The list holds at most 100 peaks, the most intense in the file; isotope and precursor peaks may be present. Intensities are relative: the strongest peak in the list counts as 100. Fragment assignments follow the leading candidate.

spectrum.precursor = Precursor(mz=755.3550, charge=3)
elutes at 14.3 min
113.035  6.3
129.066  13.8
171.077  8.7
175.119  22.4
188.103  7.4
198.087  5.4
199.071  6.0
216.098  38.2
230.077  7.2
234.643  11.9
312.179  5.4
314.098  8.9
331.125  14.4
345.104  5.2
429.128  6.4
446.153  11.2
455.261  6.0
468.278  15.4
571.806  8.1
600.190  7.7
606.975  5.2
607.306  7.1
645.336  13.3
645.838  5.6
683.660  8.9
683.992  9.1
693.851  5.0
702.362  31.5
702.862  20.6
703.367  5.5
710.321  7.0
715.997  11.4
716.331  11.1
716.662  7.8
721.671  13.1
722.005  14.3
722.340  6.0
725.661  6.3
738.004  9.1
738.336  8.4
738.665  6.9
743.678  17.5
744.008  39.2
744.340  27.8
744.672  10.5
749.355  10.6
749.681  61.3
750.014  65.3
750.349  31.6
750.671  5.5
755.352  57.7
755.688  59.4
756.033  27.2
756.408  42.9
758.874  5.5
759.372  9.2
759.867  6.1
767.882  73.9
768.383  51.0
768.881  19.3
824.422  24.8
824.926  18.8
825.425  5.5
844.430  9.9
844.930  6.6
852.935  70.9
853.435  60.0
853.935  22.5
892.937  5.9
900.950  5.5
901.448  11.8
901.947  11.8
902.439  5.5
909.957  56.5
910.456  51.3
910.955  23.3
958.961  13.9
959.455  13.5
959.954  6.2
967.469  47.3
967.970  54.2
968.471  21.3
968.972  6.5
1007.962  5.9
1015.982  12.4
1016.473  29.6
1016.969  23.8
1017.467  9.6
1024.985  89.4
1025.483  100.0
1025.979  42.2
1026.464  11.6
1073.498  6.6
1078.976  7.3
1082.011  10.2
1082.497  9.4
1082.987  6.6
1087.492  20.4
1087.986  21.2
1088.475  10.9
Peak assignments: y1 +R (175.119), y2 +H (312.179), y3 +R (468.278), y3 2+ (234.643), y9 2+ (571.806), y10 2+ +F (645.336), y11 2+ +N (702.362), y12 2+ +M (767.882), y13 2+ +L (824.422), y14 2+ +G (852.935), y15 2+ +N (909.957), y16 2+ +D (967.469), y17 2+ +D (1024.985), y17 3+ (683.660), y18 2+ +N (1082.011), y18 3+ (721.671), b2 +TN (216.098), b3 +D (331.125), b4 +D (446.153), y11-NH3 2+ (693.851), y12-H2O 2+ (758.874), y12-NH3 2+ (759.372), y15-H2O 2+ (900.950), y15-NH3 2+ (901.448), y16-NH3 2+ (958.961), y17-H2O 2+ (1015.982), y17-NH3 2+ (1016.473), y18-NH3 2+ (1073.498), b2-H2O (198.087), b2-NH3 (199.071), b3-NH3 (314.098), b4-NH3 (429.128), b6-NH3 (600.190), a2 (188.103), precursor-H2O 3+ (749.355), precursor-NH3 3+ (749.681), precursor 3+ (755.352), internal ND (230.077), internal NDD (345.104), y10 2+ isotope (645.838), y17 3+ isotope (683.992), y11 2+ isotope (702.862), y11 2+ 2nd isotope (703.367), y18 3+ isotope (722.005), y18 3+ 2nd isotope (722.340), precursor-NH3 3+ isotope (750.014), precursor-NH3 3+ 2nd isotope (750.349), precursor 3+ isotope (755.688), y12-NH3 2+ isotope (759.867), y12 2+ isotope (768.383), y12 2+ 2nd isotope (768.881), y13 2+ isotope (824.926), y13 2+ 2nd isotope (825.425), y14 2+ isotope (853.435), y14 2+ 2nd isotope (853.935), y15-NH3 2+ isotope (901.947), y15 2+ isotope (910.456), y15 2+ 2nd isotope (910.955), y16-NH3 2+ isotope (959.455), y16-NH3 2+ 2nd isotope (959.954), y16 2+ isotope (967.970), y16 2+ 2nd isotope (968.471), y16 2+ 3rd isotope (968.972), y17-NH3 2+ isotope (1016.969), y17-NH3 2+ 2nd isotope (1017.467), y17 2+ isotope (1025.483), y17 2+ 2nd isotope (1025.979)
Match: TNDDNGLMNFSKKESDRHR
Match probability: 99%
PTMs: none
Molecular formula: C91H146N32O34S
Error: +1.4 ppm
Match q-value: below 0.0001
Organism: Akkermansia muciniphila
Order taken from the database: S11-D16

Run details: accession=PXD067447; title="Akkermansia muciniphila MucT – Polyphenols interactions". The sample material stems from Akkermansia muciniphila ATCC BAA-835. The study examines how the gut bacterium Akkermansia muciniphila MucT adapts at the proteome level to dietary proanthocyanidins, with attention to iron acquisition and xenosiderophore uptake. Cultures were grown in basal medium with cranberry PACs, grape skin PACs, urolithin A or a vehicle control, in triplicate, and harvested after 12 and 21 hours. The sample: strain: MucT (ATCC BAA-835); material: cells; medium: basal medium; treatment: vehicle control; time: 21 h. Proteins were proteolysed with trypsin. Recorded with HCD fragmentation (instrument: Orbitrap Exploris 480).